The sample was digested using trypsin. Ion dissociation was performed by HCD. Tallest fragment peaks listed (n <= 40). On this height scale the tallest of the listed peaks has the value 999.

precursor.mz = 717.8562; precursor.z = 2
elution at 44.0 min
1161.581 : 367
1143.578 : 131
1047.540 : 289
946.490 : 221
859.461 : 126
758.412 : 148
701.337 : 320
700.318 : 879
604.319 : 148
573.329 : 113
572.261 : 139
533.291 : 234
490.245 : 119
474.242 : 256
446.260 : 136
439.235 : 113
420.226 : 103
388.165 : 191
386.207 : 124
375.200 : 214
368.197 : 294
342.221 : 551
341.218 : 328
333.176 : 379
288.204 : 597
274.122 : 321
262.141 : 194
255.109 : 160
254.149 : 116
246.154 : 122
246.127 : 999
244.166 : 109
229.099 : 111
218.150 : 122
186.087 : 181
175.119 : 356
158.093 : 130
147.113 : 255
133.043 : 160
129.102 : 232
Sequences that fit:
1. C[Carbamidomethyl]LNTSTNANGAIAK (99%)
Mods: carbamidomethylation on C1; Calculated mass: 1433.6933 Da; Mass error: +3.2 ppm; Matched intensity: 36%; Backbone bonds with an ion: 8 of 13; Order not shown by the fragments: C1-L2, N7-A8, N9-I12
Peak annotations:
- 129.102: y1-H2O
- 133.043: a1
- 147.113: y1
- 218.150: y2
- 246.127: a2
- 274.122: b2
- 388.165: b3
- 573.329: y6
- 758.412: y8
- 859.461: y9
- 946.490: y10
- 1047.540: y11
- 1143.578: y12-H2O
- 1161.581: y12